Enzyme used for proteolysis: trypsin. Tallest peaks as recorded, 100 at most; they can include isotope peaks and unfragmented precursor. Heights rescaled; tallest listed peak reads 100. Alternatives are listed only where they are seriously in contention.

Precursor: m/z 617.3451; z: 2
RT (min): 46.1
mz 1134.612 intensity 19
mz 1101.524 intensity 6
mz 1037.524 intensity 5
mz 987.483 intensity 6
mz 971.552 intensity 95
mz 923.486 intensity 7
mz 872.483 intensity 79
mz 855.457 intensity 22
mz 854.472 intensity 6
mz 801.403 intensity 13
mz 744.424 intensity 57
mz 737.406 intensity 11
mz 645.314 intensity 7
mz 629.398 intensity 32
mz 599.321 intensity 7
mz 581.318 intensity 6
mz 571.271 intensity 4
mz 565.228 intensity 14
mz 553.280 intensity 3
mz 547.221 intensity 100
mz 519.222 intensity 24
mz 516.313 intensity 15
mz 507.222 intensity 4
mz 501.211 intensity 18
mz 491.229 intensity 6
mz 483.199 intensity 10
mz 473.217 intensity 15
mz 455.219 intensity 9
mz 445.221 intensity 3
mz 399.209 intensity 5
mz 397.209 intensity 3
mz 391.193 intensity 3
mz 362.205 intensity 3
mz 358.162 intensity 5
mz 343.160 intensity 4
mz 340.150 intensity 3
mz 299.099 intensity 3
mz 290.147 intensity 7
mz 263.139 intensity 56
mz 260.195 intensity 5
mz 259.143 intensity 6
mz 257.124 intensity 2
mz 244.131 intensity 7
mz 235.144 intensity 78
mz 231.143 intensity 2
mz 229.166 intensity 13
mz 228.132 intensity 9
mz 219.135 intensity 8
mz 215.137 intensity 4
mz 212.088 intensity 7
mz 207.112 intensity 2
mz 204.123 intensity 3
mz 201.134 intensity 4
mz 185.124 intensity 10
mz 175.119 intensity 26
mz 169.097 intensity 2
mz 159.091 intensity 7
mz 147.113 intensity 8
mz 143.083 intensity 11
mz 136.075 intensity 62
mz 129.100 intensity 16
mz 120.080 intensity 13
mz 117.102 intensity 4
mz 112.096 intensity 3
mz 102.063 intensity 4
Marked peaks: 136.08 [immonium Y], 175.12 [y1], 235.14 [a2], 263.14 [b2], 290.15 [y2], 343.16 [int VQD], 362.21 [b3], 516.31 [y4], 629.40 [y5], 744.42 [y6], 854.47 [y7-H2O], 855.46 [y7-NH3], 872.48 [y7], 971.55 [y8], 1134.61 [y9]
Proposed sequence: VYVQDLLIDR (secure, 99%)
PTMs: none
Elemental formula: C56H92N14O17
Precursor mass error: -0.7 ppm
Explained intensity: 56%
Bond coverage: 8 of 9